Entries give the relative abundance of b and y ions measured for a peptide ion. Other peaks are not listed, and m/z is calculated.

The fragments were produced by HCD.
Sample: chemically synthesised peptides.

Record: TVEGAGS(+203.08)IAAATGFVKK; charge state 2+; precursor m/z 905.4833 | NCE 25
147.113 5 y1
275.208 14 y2
330.166 14 b3
374.276 13 y3
387.187 10 b4
458.225 17 b5
515.246 10 b6
521.345 3 y4
578.366 18 y5
679.414 16 y6
740.904 12 y14^2
750.451 38 y7
805.425 25 y15^2
821.488 52 y8
892.525 100 y9
1005.609 31 y10
1295.721 10 y11
1352.742 19 y12
1609.843 4 y15

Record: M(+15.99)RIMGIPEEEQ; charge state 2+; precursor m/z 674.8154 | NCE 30
147.076 57 y1
276.119 7 y2
405.162 3 y3
534.204 2 y4
537.260 2 b9^2
548.268 4 b4
601.781 2 b10^2
605.290 6 b5
631.257 53 y5
718.374 100 b6
944.469 14 b8
1073.512 21 b9
1202.554 24 b10

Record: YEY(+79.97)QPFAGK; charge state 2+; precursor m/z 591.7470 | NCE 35
147.113 15 y1
204.134 37 y2
275.171 54 y3
293.113 37 b2
422.240 13 y4
519.293 100 y5
536.143 20 b3
647.351 2 y6
664.201 13 b4
761.254 2 b5
890.381 20 y7
1019.423 10 y8

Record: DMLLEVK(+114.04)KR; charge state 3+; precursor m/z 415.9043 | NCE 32
175.119 21 y1
247.075 22 b2
273.180 2 y3^2
303.214 14 y2
322.714 19 y4^2
360.159 3 b3
387.235 30 y5^2
443.777 82 y6^2
500.319 54 y7^2
545.352 36 y3
565.839 3 y8^2
644.420 61 y4
773.463 100 y5
886.547 22 y6

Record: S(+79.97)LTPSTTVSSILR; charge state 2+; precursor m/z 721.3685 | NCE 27
175.119 2 y1
281.090 13 b2
288.203 1 y2
382.137 27 b3
488.319 2 y4
530.803 57 y10^2
575.351 9 y5
581.327 18 y11^2
674.420 4 y6
775.467 8 y7
876.515 7 y8
963.547 8 y9
1060.600 100 y10
1161.647 2 y11

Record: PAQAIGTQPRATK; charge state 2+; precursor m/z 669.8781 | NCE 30
147.113 3 y1
169.097 13 b2
248.160 2 y2
297.156 49 b3
368.193 66 b4
481.277 20 b5
486.285 2 y9^2
521.804 3 y10^2
538.298 3 b6
546.301 2 b11^2
572.352 28 y5
585.833 26 y11^2
596.825 4 b12^2
621.352 19 y12^2
639.346 2 b7
700.410 10 y6
767.405 5 b8
801.458 15 y7
858.479 100 y8
971.563 48 y9
1020.559 1 b10
1042.600 38 y10
1091.596 2 b11
1170.659 11 y11
1241.696 6 y12

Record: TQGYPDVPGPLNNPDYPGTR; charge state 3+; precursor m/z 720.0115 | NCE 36
175.119 26 y1
230.114 88 b2
287.135 83 b3
403.196 8 y7^2
430.241 54 y4
450.198 17 b4
593.304 100 y5
622.307 8 y11^2
699.344 17 y13^2
708.331 11 y6
761.346 11 b7
805.384 78 y7
806.392 35 y15^2
858.399 6 b8
915.421 20 b9
919.427 12 y8
1033.470 23 y9
1146.554 6 y10
1300.628 8 y12
1397.681 12 y13

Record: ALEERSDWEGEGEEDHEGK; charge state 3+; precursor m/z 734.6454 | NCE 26
147.113 4 y1
185.128 36 b2
204.134 38 y2
314.171 5 b3
333.177 14 y3
357.656 4 y6^2
422.178 4 y7^2
450.688 58 y8^2
470.236 16 y4
494.230 17 b8^2
515.210 20 y9^2
543.720 73 y10^2
558.751 25 b9^2
585.263 22 y5
587.262 22 b10^2
599.315 4 b5
608.242 13 y11^2
651.784 24 b11^2
680.294 10 b12^2
686.347 3 b6
701.281 27 y12^2
714.305 34 y6
744.815 7 b13^2
801.374 50 b7
843.348 23 y7
880.361 8 y15^2
900.369 100 y8
935.380 16 b16^2
944.883 22 y16^2
987.453 53 b8
999.901 38 b17^2
1009.404 84 y17^2
1028.412 8 b18^2
1029.412 24 y9
1065.946 4 y18^2
1086.433 75 y10
1116.496 51 b9
1173.517 25 b10
1215.476 8 y11
1302.560 19 b11
1359.581 3 b12